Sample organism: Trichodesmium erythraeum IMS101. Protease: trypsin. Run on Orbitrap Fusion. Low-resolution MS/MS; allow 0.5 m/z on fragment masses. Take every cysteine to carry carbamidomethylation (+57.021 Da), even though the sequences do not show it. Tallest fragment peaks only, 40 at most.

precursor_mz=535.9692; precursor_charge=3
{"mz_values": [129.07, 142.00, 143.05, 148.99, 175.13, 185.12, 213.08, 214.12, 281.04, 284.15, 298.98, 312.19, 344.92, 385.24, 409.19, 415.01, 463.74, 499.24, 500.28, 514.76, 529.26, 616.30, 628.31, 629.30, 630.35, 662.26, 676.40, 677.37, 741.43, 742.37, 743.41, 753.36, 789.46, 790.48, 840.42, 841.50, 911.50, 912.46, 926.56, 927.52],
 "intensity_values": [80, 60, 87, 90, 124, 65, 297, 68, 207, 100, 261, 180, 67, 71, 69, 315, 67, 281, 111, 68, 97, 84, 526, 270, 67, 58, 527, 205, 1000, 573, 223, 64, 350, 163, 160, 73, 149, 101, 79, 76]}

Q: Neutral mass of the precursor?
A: Neutral mass = 3 × (m/z − 1.00728) = 1604.886 Da.

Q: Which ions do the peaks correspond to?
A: 175.13 y1, 529.26 y4, 676.40 y5, 789.46 y6, 926.56 y7, 463.74 y7^2, 514.76 y8^2, 616.30 y10^2, 409.19 b7^2, 662.26 b6-H2O, 677.37 y5 M+1, 790.48 y6 M+1

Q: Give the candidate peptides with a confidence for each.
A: {"KM[+15.9949]VGFTHIFQLLR": "near certain, 99%"}

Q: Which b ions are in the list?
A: b7.

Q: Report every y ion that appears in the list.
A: y1, y4, y5, y6, y7, y8 and y10.